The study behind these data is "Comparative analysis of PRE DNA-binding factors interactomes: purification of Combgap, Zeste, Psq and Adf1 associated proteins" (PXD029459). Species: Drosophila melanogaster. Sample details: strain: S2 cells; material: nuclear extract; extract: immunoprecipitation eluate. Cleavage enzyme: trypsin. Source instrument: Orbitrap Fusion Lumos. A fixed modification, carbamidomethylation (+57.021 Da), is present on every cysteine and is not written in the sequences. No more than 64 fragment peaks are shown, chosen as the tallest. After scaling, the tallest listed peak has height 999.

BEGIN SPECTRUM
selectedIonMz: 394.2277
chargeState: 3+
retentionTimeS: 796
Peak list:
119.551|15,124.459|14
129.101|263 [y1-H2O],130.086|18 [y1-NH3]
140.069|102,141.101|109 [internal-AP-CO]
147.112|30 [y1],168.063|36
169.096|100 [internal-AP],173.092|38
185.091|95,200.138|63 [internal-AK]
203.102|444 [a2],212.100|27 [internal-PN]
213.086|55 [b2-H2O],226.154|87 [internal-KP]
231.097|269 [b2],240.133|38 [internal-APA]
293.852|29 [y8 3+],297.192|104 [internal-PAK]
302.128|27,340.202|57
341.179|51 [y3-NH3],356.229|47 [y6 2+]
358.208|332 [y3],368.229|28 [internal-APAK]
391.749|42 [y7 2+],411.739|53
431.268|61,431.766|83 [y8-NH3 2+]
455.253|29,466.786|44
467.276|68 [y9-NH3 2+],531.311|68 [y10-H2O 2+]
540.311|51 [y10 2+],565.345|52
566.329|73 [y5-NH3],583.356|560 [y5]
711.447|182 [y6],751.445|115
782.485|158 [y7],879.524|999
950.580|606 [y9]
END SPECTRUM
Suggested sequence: TEAPAKPKPNK
Reliability: almost certain, 99%
Formula: C52H89N15O16
Explained intensity: 70%
Bond coverage: 8 of 10
Protein's organism: Drosophila melanogaster
Observed mass: 1179.661 Da